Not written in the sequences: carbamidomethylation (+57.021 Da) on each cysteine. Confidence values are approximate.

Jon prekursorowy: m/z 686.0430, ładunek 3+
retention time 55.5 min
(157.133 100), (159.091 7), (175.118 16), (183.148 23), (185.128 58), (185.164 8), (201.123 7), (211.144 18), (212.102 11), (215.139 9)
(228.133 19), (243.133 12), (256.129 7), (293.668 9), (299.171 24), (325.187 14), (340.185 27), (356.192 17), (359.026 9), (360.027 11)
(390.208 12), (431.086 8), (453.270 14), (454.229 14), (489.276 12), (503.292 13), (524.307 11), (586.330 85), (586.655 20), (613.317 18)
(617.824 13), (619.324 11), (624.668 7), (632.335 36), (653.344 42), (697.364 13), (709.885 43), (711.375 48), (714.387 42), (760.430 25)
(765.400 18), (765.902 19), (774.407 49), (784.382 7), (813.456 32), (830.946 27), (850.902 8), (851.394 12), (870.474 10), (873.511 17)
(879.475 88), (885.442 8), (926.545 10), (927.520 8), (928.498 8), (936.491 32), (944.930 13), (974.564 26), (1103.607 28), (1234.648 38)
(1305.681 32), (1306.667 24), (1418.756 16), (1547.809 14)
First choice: AINPLELAM(ox)E(me)ALKEIQSR
Estimated confidence: 90%
Share of listed intensity explained: 67% | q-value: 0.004 | Residues the ladder does not order: A1-I2, M9-A11, Q16-S17
Fragment annotation: a2 at 157.13 | y15++ at 879.48 | b2 at 185.13 | y13++ at 774.41 | y12++ at 709.89 | y11++ at 653.34 | y10 at 1234.65 | y5 at 632.34 | y11 at 1305.68 | y16++ at 936.49 | internal PLE at 340.19 | y14++ at 830.95 | y6 at 760.43 | b3 at 299.17 | internal PL-CO at 183.15 | y15+++ at 586.66 | y13-H2O++ iso1 at 765.90 | internal IN at 228.13 | internal PL at 211.14 | y13-H2O++ at 765.40 | y7 at 873.51 | y12 at 1418.76 | y1 at 175.12 | y13 at 1547.81 | internal PLEL at 453.27 | internal NPLE at 454.23 | internal INP at 325.19 | y4 at 503.29 | y10++ at 617.82 | internal LE at 243.13 | y3 at 390.21 | internal PLELA at 524.31 | internal NP at 212.10 | y8-H2O at 926.55 | y15-H2O++ at 870.47 | internal LE-CO at 215.14 | y8-NH3 at 927.52 | y16+++ at 624.67

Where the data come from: The sample comes from Nicotiana benthamiana. Sample conditions: material: leaf; treatment: vehicle (DMSO). Digested with trypsin. The instrument was Q Exactive, and the fragmentation method was HCD.